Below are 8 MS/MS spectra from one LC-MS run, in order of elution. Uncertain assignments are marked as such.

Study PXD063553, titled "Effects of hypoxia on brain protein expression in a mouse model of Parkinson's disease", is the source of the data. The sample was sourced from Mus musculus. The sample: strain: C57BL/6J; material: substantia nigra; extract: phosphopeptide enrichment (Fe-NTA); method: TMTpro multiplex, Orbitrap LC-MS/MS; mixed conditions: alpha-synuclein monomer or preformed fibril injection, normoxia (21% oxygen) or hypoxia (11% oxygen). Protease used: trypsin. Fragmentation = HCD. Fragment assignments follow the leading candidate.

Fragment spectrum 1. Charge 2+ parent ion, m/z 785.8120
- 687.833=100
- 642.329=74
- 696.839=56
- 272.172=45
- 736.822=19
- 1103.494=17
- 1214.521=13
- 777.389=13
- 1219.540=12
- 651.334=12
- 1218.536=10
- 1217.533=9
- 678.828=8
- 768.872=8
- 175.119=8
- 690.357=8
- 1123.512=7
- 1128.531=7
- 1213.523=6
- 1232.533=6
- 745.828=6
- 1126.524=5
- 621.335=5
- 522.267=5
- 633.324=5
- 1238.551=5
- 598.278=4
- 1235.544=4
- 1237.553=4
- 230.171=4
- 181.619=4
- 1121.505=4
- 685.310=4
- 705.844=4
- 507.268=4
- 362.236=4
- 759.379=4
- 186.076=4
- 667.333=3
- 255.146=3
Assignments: y1 +R = 175.119 | y2 +P = 272.172 | b1 +[+304.2071]-G = 362.236 | b2 +C[+57.0215] = 522.267 | b3 +V = 621.335 | y2-NH3 = 255.146 | y5-H3PO4 = 598.278 | y6-H3PO4 = 685.310 | b4-H3PO4 = 690.357 | b5-H3PO4 = 777.389 | parent-H3PO4++ = 736.822
ID: [+304.2071]-GC[+57.0215]VS[+79.9663]SPC[+57.0215]S[+79.9663]PR
Confidence: 95%
Alternatives: -
Elemental formula: C50[13C]7H98N16[15N]2O25P2S2
Backbone bonds with an ion: 5 of 9
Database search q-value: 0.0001
Order not fixed by the main ion series: S4-S8

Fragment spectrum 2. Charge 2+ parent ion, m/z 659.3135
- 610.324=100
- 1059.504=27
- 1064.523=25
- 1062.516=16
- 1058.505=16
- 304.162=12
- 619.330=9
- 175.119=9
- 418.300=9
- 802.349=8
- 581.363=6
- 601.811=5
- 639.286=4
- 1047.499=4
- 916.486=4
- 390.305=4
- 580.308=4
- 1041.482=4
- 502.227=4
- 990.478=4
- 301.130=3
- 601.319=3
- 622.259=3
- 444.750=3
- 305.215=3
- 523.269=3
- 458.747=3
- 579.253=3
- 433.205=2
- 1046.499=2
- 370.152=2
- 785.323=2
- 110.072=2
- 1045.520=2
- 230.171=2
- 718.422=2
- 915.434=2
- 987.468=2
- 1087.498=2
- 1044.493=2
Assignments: y1 +R = 175.119 | y2 +E = 304.162 | y3 +E = 433.205 | b1 +[+304.2071]-I = 418.300 | b2 +Y = 581.363 | b3 +H = 718.422 | y4-H3PO4 = 502.227 | y5-H3PO4 = 639.286 | y6-H3PO4 = 802.349 | b5-H3PO4 = 916.486 | b5-H3PO4++ = 458.747 | b6-H3PO4++ = 523.269 | a1 = 390.305 | parent-H3PO4++ = 610.324 | int. YH = 301.130 | imm. H = 110.072 | cleaved tag = 305.215
ID: [+304.2071]-IYHS[+79.9663]EER
Confidence: 99%
Alternatives: -
Elemental formula: C48[13C]7H86N13[15N]2O20P
Backbone bonds with an ion: 6 of 6
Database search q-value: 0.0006
Order not fixed by the main ion series: none

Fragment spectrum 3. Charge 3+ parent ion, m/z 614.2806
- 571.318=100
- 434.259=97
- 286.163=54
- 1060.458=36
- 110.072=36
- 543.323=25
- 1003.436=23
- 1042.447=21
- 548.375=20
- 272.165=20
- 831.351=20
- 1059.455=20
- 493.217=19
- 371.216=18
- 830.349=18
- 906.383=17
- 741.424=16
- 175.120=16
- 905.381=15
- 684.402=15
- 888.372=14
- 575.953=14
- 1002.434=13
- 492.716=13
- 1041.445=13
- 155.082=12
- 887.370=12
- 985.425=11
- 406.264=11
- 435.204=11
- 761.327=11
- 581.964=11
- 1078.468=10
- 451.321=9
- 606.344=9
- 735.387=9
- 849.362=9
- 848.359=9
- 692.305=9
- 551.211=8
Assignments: y1 +R = 175.120 | y3 +ME = 435.204 | y5 +QE = 692.305 | b1 +[+304.2071]-E = 434.259 | b2 +H = 571.318 | b2++ = 286.163 | b3 +L = 684.402 | b4 +G = 741.424 | b4++ = 371.216 | y6-H3PO4 = 761.327 | y7-H3PO4 = 848.359 | y8-H3PO4 = 905.381 | y9-H3PO4 = 1002.434 | y10-H3PO4 = 1059.455 | a1 = 406.264 | a2 = 543.323 | int. GP = 155.082 | imm. H = 110.072 | y7-H3PO4 13C = 849.362
ID: [+304.2071]-EHLGPGSS[+79.9663]QEMER
Confidence: 85%
Alternatives: [+304.2071]-EHLGPGS[+79.9663]SQEMER 10%
The peaks do not settle the modification site.
Elemental formula: C66[13C]7H119N20[15N]2O29PS
Backbone bonds with an ion: 7 of 12
Order not fixed by the main ion series: P5-S8, Q9-E10, M11-E12

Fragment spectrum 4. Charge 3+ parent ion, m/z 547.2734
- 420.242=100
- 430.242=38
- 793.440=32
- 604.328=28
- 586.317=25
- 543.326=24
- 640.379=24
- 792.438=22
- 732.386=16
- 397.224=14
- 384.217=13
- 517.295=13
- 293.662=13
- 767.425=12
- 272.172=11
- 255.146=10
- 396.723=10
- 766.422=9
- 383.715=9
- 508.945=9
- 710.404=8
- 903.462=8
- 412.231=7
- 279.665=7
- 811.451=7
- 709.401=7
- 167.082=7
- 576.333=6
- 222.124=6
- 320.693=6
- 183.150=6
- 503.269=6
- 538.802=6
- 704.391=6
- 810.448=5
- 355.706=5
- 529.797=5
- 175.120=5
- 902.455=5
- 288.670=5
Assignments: y1 +R = 175.120 | y2 +P = 272.172 | y4 +GT = 430.242 | y5 +L = 543.326 | y6 +P = 640.379 | y6++ = 320.693 | b1 +[+304.2071]-D = 420.242 | b2 +P = 517.295 | b3 +S = 604.328 | b4 +Q = 732.386 | y2-NH3 = 255.146 | y4-H2O = 412.231 | y7-H3PO4 = 709.401 | y8-H3PO4 = 810.448 | b3-H2O = 586.317 | b6-H3PO4 = 902.455 | a3 = 576.333 | a4 = 704.391
ID: [+304.2071]-DPSQTS[+79.9663]PLGTPR
Confidence: 95%
Alternatives: [+304.2071]-DPSQT[+79.9663]SPLGTPR 5%
The peaks do not settle the modification site.
Elemental formula: C60[13C]7H112N17[15N]2O26P
Backbone bonds with an ion: 9 of 11
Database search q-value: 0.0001
Order not fixed by the main ion series: T5-S6, G9-T10

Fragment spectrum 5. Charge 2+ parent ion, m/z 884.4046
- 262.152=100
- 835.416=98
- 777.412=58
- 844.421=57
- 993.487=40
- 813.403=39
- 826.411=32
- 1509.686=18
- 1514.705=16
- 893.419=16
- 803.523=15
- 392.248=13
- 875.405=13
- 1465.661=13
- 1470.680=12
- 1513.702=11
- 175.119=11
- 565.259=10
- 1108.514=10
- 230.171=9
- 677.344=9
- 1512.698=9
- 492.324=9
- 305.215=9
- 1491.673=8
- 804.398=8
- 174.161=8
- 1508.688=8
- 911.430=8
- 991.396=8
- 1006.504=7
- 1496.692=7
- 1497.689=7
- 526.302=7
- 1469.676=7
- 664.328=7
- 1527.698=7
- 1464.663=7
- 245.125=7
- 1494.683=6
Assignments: y1 +R = 175.119 | y2 +S = 262.152 | y5 +TSD = 565.259 | y6 +V = 664.328 | y7 +L = 777.412 | y9 +TD = 993.487 | y10 +D = 1108.514 | b1 +[+304.2071]-S = 392.248 | b6 = 991.396 | y2-NH3 = 245.125 | b4-H3PO4 = 677.344 | b6-H3PO4 = 893.419 | b7-H3PO4 = 1006.504 | parent-H3PO4++ = 835.416 | parent-H2O++ = 875.405 | cleaved tag = 305.215
ID: [+304.2071]-STS[+79.9663]DTDLVTSDSR
Confidence: 75%
Alternatives: [+304.2071]-ST[+79.9663]SDTDLVTSDSR 20%
The peaks do not settle the modification site.

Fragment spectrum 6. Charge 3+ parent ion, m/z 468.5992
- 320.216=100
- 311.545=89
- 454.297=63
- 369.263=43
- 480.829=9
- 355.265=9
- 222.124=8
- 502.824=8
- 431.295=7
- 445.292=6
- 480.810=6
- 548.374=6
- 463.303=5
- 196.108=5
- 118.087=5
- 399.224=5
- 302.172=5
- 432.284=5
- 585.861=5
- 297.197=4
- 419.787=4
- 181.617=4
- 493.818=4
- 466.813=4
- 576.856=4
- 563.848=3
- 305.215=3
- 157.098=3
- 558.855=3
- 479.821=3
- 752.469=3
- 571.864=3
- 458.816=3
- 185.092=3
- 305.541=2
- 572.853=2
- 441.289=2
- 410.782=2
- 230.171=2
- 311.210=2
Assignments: y1 +V = 118.087 | y3 +PS = 302.172 | y4 +P = 399.224 | b1++ +[+304.2071]-K[+304.2071] = 369.263 | b2++ +T = 419.787 | b2-H2O++ = 410.782 | b3-H3PO4++ = 454.297 | b4-H3PO4++ = 502.824 | cleaved tag = 305.215
ID: [+304.2071]-K[+304.2071]TS[+79.9663]PPSV
Confidence: 95%
Alternatives: -
Elemental formula: C47[13C]14H105N10[15N]4O20P
Backbone bonds with an ion: 5 of 6
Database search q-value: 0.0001
Order not fixed by the main ion series: P5-S6

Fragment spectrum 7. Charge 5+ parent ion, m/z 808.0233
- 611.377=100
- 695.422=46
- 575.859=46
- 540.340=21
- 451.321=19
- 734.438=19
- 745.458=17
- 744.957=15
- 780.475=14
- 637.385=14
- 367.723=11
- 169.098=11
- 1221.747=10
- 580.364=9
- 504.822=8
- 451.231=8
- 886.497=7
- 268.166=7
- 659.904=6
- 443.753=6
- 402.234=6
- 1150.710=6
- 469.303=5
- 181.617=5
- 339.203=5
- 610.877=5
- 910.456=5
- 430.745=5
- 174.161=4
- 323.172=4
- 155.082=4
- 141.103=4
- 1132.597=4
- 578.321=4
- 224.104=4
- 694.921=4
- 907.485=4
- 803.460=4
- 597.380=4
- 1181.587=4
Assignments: y1 +K[+304.2071] = 451.321 | y2 +E = 580.364 | y3 +G = 637.385 | y4 +P = 734.438 | y4++ = 367.723 | b3++ +[+304.2071]-K[+304.2071]AE = 469.303 | b4++ +A = 504.822 | b5++ +A = 540.340 | b6 +A = 1150.710 | b6++ = 575.859 | b7 +A = 1221.747 | b7++ = 611.377 | b8++ +P = 659.904 | b9++ +A = 695.422 | b10++ +V = 744.957 | b11++ +A = 780.475 | y5-H3PO4 = 803.460 | y5-H3PO4++ = 402.234 | int. AP-CO = 141.103 | int. PG = 155.082 | int. AP = 169.098 | int. PAV = 268.166 | int. APGP = 323.172 | int. APAV = 339.203 | int. PGPAQ = 451.231 | b10++ 13C = 745.458
ID: [+304.2071]-K[+304.2071]AEAAAAPAVAPGPAQPGHVS[+79.9663]PTPATTS[+79.9663]PGEK[+304.2071]
Confidence: 55%
Alternatives: [+304.2071]-K[+304.2071]AEAAAAPAVAPGPAQPGHVSPT[+79.9663]PATTS[+79.9663]PGEK[+304.2071] 20%; [+304.2071]-K[+304.2071]AEAAAAPAVAPGPAQPGHVSPTPATT[+79.9663]S[+79.9663]PGEK[+304.2071] 5%; [+304.2071]-K[+304.2071]AEAAAAPAVAPGPAQPGHVSPTPAT[+79.9663]TS[+79.9663]PGEK[+304.2071] 5%; none of these 15%
The peaks do not settle the modification site.

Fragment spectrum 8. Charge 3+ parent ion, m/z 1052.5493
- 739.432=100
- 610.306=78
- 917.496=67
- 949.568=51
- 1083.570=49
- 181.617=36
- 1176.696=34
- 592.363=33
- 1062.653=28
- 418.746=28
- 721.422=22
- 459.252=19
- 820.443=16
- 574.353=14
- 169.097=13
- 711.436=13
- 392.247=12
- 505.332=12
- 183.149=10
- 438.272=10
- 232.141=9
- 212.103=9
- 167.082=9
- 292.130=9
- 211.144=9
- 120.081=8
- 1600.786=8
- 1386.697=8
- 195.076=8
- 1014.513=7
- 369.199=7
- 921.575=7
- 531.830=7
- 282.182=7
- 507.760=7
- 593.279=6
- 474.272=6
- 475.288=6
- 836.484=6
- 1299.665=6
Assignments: y2 +GR = 232.141 | y3 +H = 369.199 | y6 +PGS = 610.306 | y8 +PL = 820.443 | y9 +P = 917.496 | y9++ = 459.252 | b1 +[+304.2071]-S = 392.247 | b2 +L = 505.332 | b3 +S = 592.363 | b4 +F = 739.432 | b5 +P = 836.484 | b6 +I = 949.568 | b7 +L = 1062.653 | b8 +N = 1176.696 | y6-NH3 = 593.279 | y11-H3PO4 = 1083.570 | y16-H3PO4 = 1600.786 | b3-H2O = 574.353 | b4-H2O = 721.422 | a4 = 711.436 | a6 = 921.575 | int. PA = 169.097 | int. PI-CO = 183.149 | int. PI = 211.144 | int. NP = 212.103 | int. PAL = 282.182 | int. PILN = 438.272 | imm. F = 120.081
ID: [+304.2071]-SLSFPILNPALSQSSQPS[+79.9663]PPLPGSHGR
Confidence: 98%
Alternatives: -
Elemental formula: C131[13C]7H221N36[15N]2O44P
Backbone bonds with an ion: 13 of 26
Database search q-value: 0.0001
Order not fixed by the main ion series: P9-S18, P20-L21, P22-S24, G26-R27